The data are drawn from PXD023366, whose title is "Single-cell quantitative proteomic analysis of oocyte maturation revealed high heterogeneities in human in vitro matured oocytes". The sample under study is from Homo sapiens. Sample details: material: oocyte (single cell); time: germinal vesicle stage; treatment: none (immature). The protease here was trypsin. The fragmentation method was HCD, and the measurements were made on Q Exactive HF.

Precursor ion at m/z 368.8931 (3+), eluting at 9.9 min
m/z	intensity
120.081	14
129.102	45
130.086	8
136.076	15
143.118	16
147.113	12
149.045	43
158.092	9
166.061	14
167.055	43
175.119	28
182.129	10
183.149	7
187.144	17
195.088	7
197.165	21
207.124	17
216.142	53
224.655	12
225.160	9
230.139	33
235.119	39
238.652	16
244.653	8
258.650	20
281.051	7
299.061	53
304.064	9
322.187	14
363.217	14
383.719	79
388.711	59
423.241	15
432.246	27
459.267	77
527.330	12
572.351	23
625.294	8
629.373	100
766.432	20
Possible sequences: {"KLPHGLGNLR": "99%"}
PTMs: none
Mass error: +1.0 ppm
Intensity explained: 50%
Bonds covered: 6 of 9
Observed mass: 1103.657 Da
Assigned peaks:
| m/z | ion |
|---|---|
| 175.119 | y1 |
| 459.267 | y4 |
| 230.139 | y4++ |
| 572.351 | y5 |
| 629.373 | y6 |
| 766.432 | y7 |
| 383.719 | y7++ |
| 432.246 | y8++ |
| 238.652 | b4++ |
| 158.092 | y1-NH3 |
| 225.160 | b2-NH3 |
| 258.650 | b5-NH3++ |
| 363.217 | precursor-NH3+++ |
| 195.088 | int. HG |
| 207.124 | int. PH-CO |
| 235.119 | int. PH |